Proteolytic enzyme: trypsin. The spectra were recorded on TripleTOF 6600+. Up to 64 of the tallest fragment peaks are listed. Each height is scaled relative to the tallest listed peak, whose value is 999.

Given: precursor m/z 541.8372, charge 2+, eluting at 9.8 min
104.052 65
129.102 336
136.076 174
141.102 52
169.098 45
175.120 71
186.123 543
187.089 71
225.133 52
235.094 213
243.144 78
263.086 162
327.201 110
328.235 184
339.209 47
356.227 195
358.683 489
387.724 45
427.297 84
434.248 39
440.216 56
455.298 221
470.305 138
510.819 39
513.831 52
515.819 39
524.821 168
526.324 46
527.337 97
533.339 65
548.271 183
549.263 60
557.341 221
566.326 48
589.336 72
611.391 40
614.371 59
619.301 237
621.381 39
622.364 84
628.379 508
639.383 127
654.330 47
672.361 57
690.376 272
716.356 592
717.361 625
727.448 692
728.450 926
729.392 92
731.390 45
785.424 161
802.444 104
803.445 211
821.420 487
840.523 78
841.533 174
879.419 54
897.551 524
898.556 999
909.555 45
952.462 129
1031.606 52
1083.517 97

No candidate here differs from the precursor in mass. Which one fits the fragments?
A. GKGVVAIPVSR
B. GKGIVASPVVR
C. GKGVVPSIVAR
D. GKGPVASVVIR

B, sequence GKGIVASPVVR. Matched b and y fragment ions: 5 for A, 12 for B, 5 for C and 5 for D.

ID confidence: secure
Peak assignments: 169.098 is b2-NH3; 175.120 is y1; 186.123 is b2; 225.133 is b3-H2O; 243.144 is b3; 328.235 is a4; 339.209 is b4-NH3; 356.227 is b4; 455.298 is b5; 470.305 is y4; 526.324 is b6; 557.341 is y5; 628.379 is y6; 727.448 is y7; 840.523 is y8; 897.551 is y9